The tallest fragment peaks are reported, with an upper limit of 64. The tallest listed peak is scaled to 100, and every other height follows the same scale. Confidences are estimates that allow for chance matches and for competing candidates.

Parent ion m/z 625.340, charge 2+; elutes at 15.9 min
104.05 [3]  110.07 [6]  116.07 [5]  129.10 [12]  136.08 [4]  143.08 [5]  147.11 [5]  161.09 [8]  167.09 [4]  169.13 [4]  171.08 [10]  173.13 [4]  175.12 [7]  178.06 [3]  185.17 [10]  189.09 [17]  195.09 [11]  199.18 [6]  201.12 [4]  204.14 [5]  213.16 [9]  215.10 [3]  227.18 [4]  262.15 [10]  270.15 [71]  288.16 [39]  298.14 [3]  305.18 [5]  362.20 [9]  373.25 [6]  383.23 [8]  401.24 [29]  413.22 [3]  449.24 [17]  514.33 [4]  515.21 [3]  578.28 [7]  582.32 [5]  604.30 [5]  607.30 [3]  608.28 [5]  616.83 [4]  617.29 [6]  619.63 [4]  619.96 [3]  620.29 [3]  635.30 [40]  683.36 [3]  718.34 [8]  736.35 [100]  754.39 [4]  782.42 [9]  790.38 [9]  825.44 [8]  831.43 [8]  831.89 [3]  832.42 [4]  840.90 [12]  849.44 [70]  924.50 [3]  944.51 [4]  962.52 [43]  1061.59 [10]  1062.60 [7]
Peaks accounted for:
147.11 y1 +K
204.14 y2 +G
305.18 y3 +T
362.20 y4 +G
449.24 y5 +S
578.28 y6 +E
635.30 y7 +G
736.35 y8 +T
849.44 y9 +I
962.52 y10 +L
1061.59 y11 +V
189.09 b2 +ST
288.16 b3 +V
401.24 b4 +L
514.33 b5 +I
129.10 y1-H2O
617.29 y7-H2O
718.34 y8-H2O
831.43 y9-H2O
944.51 y10-H2O
171.08 b2-H2O
270.15 b3-H2O
383.23 b4-H2O
161.09 a2
373.25 a4
173.13 int(TV-CO)
185.17 int(VL-CO)
199.18 int(LI-CO)
201.12 int(TV)
213.16 int(VL)
227.18 int(LI)
Best candidate: STVLITGESGTGK, very strong, 99%
Calculated monoisotopic mass: 1248.6561 Da | Source protein: Sigma-54 dependent transcriptional regulator/response regulator (DVU_3220, Q725H6) | Position in protein: 167-179

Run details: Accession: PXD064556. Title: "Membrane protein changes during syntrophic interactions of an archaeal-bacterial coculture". Organisms in this study: Nitratidesulfovibrio vulgaris str. Hildenborough and Methanococcus maripaludis S2. Sample details: material: whole cells; medium: CCMA medium, anaerobic, 37 °C; time: stationary phase. The proteins were cleaved with trypsin. Acquired on Orbitrap Exploris 480 with HCD.